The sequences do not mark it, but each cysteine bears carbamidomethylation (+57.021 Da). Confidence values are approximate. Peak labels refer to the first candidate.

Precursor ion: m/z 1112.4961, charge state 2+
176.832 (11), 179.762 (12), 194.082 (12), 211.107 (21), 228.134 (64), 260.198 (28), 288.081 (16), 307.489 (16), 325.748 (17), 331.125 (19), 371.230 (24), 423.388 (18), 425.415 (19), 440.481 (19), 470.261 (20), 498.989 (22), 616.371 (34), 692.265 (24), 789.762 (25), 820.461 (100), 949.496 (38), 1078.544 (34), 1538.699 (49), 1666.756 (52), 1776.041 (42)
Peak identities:
* 260.20 = y(2)
* 616.37 = y(5)
* 820.46 = y(7)
* 949.50 = y(8)
* 1078.54 = y(9)
* 1666.76 = y(14)
* 228.13 = b(2)
* 371.23 = y(3)-H2O
* 211.11 = b(2)-NH3
* 331.13 = int. TND
* 470.26 = int. NLEI
Hits:
1. VQTNDESNEEEEGFNLEIK: good
Chemical formula: C92H142N24O40
Monoisotopic mass: 2222.9815 Da
Bond coverage: 7 of 18
Protein: C2H2-type domain-containing protein (CAALFM_C404650WA, A0A1D8PM54)
Organism: Candida albicans
Measured neutral mass: 2222.978 Da
Residues the ladder does not order: V1-Q2, T3-D5, E6-E10, G13-F14, N15-E17, I18-K19

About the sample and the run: Sample source (organism): Candida albicans. Sample conditions: strain: T0; genotype: wild type; material: cells; medium: YPD; time: exponential phase (OD 1.0-1.5). The enzyme used for digestion was trypsin. MS used: Q Exactive.